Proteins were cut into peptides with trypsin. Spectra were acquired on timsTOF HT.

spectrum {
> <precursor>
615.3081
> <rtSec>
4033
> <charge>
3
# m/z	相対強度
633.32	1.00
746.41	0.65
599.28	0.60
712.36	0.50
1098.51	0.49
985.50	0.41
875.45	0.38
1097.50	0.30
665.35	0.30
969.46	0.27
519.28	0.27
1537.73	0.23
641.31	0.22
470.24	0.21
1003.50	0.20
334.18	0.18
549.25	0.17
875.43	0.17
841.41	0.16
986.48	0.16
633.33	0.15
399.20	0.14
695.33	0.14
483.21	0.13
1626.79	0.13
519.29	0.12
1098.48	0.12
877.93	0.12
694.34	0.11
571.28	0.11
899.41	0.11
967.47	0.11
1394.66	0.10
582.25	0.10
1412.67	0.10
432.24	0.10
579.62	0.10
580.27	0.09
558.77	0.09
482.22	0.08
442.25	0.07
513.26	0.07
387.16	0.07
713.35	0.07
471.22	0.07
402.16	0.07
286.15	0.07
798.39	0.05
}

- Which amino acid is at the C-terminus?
  A, alanine.

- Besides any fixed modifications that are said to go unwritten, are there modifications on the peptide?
  No, nothing to report.

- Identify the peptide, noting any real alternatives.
  AQAQAEIEQELNSVKDA
ID confidence: 0.99

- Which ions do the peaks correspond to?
  399.20 is b4; 432.24 is y4; 470.24 is b5; 519.28 is y5; 571.28 is a6; 582.25 is b6-NH3; 599.28 is b6; 633.32 is y6; 695.33 is b7-NH3; 712.36 is b7; 746.41 is y7; 841.41 is b8; 875.45 is y8; 877.93 is b16++; 969.46 is b9; 985.50 is y9-H2O; 986.48 is y9-NH3; 1003.50 is y9; 1098.51 is b10; 1394.66 is b13-H2O; 1412.67 is b13; 1626.79 is y15-H2O

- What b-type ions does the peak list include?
  b4, b5, b6, b7, b8, b9, b10, b13 and b16.

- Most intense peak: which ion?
  Peak at m/z 633.32, assigned y6: the last 6 residues (NSVKDA), charge 1+.

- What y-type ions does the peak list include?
  y4, y5, y6, y7, y8 and y9.

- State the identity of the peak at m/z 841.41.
  That's b8 at m/z 841.41, in other words the first 8 residues (AQAQAEIE), charge 1+.